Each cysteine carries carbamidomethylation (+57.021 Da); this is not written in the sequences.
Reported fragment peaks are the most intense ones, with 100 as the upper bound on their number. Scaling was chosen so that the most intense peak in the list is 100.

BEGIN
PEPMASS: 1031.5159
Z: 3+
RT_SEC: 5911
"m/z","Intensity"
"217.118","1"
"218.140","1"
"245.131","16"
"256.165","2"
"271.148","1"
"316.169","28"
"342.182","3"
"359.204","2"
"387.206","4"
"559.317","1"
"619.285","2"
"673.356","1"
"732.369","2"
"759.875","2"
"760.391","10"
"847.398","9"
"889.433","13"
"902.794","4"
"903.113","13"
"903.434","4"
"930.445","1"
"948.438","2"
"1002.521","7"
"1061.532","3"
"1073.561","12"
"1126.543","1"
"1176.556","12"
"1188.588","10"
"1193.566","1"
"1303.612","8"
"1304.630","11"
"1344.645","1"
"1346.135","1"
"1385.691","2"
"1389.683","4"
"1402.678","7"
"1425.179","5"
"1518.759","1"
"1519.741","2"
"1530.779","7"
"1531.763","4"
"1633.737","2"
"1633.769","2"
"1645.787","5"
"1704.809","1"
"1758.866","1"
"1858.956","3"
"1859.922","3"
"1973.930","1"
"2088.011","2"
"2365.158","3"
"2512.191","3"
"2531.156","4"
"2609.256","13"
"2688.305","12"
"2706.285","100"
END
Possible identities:
1) MLAAPPFNYLDTLDKVDDAIESNAELAR, secure, 99%
PTMs: none | Elemental formula: C136H214N34O46S | Calculated mass: 3091.5172 Da | Precursor error: +2.8 ppm | Intensity explained: 73% | Backbone bonds with an ion: 20 of 27 | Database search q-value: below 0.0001 | Measured neutral mass: 3091.526 Da
Matched peaks: {"y24": 2706.285, "b3": 316.169, "b2": 245.131, "y8": 889.433, "y23": 2609.256, "y10": 1073.561, "y24-H2O": 2688.305, "y11": 1188.588, "y7": 760.391, "y12": 1303.612, "y9": 1002.521, "y13": 1402.678, "y14": 1530.779, "y15": 1645.787, "b4": 387.206, "y17": 1859.922, "y22": 2512.191, "y21": 2365.158, "PPF internal": 342.182, "LAA internal": 256.165, "PPFNYL internal": 732.369, "PPFNY internal": 619.285, "y19": 2088.011, "y16": 1758.866, "y6": 673.356, "y5": 559.317, "y24-H2O^2": 1344.645}

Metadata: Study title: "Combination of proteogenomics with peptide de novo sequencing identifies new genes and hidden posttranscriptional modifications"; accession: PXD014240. The biological material was derived from Sordaria macrospora. The sample: strain: R19027 (wild type); genotype: wild type; genome: PRJNA391581; material: mycelium; time: 7 days; medium: BMM liquid medium; method: trypsin digestion, pH 8. The enzyme used for digestion was trypsin.